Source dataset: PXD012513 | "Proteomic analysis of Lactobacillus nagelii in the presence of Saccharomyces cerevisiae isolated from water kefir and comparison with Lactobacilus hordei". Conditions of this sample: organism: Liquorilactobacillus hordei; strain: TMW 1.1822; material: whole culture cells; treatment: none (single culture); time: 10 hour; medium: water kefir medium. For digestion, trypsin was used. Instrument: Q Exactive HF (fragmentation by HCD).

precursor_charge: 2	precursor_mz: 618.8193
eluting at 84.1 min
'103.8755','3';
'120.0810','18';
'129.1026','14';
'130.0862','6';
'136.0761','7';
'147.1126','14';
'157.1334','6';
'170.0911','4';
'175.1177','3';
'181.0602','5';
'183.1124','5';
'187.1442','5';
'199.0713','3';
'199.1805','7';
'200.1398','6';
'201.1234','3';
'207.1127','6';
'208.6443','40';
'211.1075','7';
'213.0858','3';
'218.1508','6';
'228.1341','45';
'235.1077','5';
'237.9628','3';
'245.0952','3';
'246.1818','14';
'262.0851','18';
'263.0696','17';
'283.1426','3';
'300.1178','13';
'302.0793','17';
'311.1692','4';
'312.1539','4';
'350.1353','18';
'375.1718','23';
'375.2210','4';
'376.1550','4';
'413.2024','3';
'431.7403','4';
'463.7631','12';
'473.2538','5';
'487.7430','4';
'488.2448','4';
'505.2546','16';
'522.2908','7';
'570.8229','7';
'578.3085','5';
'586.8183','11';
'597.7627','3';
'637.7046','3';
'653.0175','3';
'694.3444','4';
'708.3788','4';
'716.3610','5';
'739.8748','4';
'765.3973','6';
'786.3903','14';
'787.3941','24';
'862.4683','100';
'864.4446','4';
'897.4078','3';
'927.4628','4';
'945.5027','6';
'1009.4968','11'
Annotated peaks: 120.08 -> immonium F, 129.10 -> y1-H2O, 130.09 -> y1-NH3, 147.11 -> y1, 200.14 -> a2, 211.11 -> b2-NH3, 228.13 -> b2, 245.10 -> int(M[Oxidation]P), 246.18 -> y2, 262.09 -> int(NM[Oxidation]), 311.17 -> b3-CH4SO, 375.17 -> b3, 375.22 -> y3, 431.74 -> y8++, 473.25 -> y9-CH4SO++, 505.25 -> y9++, 522.29 -> y4, 586.82 -> precursor-CH4SO++, 708.38 -> y6, 862.47 -> y8, 927.46 -> b9-CH4SO, 945.50 -> y9-CH4SO, 1009.50 -> y9
Shortlist:
1. INM[Oxidation]PGSVFEVK (99%)
Modifications: oxidation on M3
Elemental formula: C55H89N13O17S
Precursor error: +1.6 ppm
Matched intensity: 54%
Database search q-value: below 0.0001
Organism: Liquorilactobacillus hordei
Observed mass: 1235.624 Da
Stretches of unproven order: I1-N2, P4-G5, S6-V7